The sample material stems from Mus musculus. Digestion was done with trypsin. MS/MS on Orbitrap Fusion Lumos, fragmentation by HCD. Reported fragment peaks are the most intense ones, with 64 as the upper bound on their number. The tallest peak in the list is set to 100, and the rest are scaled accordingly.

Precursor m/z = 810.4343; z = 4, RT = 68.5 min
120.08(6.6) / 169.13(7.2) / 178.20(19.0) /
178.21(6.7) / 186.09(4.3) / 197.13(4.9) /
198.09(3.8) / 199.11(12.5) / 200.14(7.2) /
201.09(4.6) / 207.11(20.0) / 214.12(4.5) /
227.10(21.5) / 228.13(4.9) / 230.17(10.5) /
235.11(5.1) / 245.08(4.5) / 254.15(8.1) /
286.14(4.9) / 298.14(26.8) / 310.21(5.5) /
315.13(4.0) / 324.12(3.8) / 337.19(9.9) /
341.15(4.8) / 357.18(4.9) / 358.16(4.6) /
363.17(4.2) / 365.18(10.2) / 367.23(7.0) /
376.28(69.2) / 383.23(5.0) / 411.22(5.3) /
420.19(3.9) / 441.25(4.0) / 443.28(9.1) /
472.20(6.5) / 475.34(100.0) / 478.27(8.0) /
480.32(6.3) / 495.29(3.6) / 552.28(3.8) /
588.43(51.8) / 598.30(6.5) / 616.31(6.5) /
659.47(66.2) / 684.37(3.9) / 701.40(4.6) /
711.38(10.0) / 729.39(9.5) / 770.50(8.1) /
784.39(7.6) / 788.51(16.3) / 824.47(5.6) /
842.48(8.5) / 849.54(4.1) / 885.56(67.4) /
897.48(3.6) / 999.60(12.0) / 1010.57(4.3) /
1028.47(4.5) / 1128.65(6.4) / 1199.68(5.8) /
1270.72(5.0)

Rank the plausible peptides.
SFQGPVLIGSAQGGVNIEDVAAENPEAIVK(tmt) - high

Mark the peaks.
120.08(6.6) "imm. F" / 169.13(7.2) "int PV-CO" / 178.20(19.0) "n/a" /
178.21(6.7) "n/a" / 186.09(4.3) "int QG" / 197.13(4.9) "int PV" /
198.09(3.8) "n/a" / 199.11(12.5) "int PE-CO" / 200.14(7.2) "int NI-CO" /
201.09(4.6) "int AE" / 207.11(20.0) "a2" / 214.12(4.5) "int VN" /
227.10(21.5) "int PE" / 228.13(4.9) "int NI" / 230.17(10.5) "whole tag" /
235.11(5.1) "b2" / 245.08(4.5) "int ED" / 254.15(8.1) "int GPV" /
286.14(4.9) "int DVA" / 298.14(26.8) "int PEA" / 310.21(5.5) "int PVL" /
315.13(4.0) "int AEN" / 324.12(3.8) "n/a" / 337.19(9.9) "n/a" /
341.15(4.8) "int ENP" / 357.18(4.9) "int NIE" / 358.16(4.6) "int IED" /
363.17(4.2) "b3" / 365.18(10.2) "n/a" / 367.23(7.0) "int GPVL" /
376.28(69.2) "y1" / 383.23(5.0) "n/a" / 411.22(5.3) "int PEAI" /
420.19(3.9) "b4" / 441.25(4.0) "n/a" / 443.28(9.1) "y6++" /
472.20(6.5) "int NIED" / 475.34(100.0) "y2" / 478.27(8.0) "n/a" /
480.32(6.3) "int PVLIG" / 495.29(3.6) "n/a" / 552.28(3.8) "n/a" /
588.43(51.8) "y3" / 598.30(6.5) "b6-H2O" / 616.31(6.5) "b6" /
659.47(66.2) "y4" / 684.37(3.9) "n/a" / 701.40(4.6) "a7" /
711.38(10.0) "b7-H2O" / 729.39(9.5) "b7" / 770.50(8.1) "y5-H2O" /
784.39(7.6) "n/a" / 788.51(16.3) "y5" / 824.47(5.6) "b8-H2O" /
842.48(8.5) "b8" / 849.54(4.1) "n/a" / 885.56(67.4) "y6" /
897.48(3.6) "n/a" / 999.60(12.0) "y7" / 1010.57(4.3) "n/a" /
1028.47(4.5) "n/a" / 1128.65(6.4) "y8" / 1199.68(5.8) "y9" /
1270.72(5.0) "y10"